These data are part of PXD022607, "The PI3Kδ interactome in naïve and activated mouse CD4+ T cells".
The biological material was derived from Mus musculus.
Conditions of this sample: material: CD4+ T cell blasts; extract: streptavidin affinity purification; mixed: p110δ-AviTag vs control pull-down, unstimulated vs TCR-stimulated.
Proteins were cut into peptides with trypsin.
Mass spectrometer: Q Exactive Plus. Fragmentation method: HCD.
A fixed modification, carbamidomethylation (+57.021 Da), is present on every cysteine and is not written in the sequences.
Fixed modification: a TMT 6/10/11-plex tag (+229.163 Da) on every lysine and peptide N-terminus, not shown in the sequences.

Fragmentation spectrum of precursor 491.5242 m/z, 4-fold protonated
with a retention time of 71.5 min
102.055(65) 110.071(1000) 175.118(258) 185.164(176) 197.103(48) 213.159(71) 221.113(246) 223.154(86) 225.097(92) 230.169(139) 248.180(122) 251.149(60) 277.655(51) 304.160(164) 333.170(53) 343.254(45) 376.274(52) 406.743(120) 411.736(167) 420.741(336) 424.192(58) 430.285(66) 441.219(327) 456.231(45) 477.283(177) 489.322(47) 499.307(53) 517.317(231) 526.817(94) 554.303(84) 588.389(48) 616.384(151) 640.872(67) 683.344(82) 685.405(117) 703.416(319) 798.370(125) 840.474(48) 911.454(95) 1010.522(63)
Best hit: LSSVSHIVLDEIHER
Confidence: very high
Alternatives: none in contention
PTMs: only the fixed ones
Formula: C83[13C]4H144N23[15N]O27
Theoretical neutral mass: 1962.0737 Da
Backbone bonds with an ion: 14 of 14
Source protein: ATP-dependent DNA/RNA helicase DHX36 (Dhx36, Q8VHK9)
Residues: 318-332
Taxon: Mus musculus
Order not shown by the fragments: none
Ions assigned: imm. H 110.071; b6++ 420.741; y3+ 441.219; b5+ 703.416; y1+ 175.118; y3++ 221.113; b3+ 517.317; b7++ 477.283; internal IV-CO 185.164; b6-H2O++ 411.736; y2+ 304.160; b4+ 616.384; cleaved tag 230.169; y6+ 798.370; b5-H2O+ 685.405; y7+ 911.454; b8++ 526.817; internal SH 225.097; internal HI-CO 223.154; y4+ 554.303; y5+ 683.344; internal IV 213.159; b10++ 640.872; b2+ 430.285; imm. E 102.055; y8+ 1010.522; internal HI 251.149; y3-NH3+ 424.192; b3-H2O+ 499.307; y5-H2O++ 333.170; y4++ 277.655; a4+ 588.389; b6+ 840.474; internal SH-CO 197.103; a3+ 489.322; b1+ 343.254; y7++ 456.231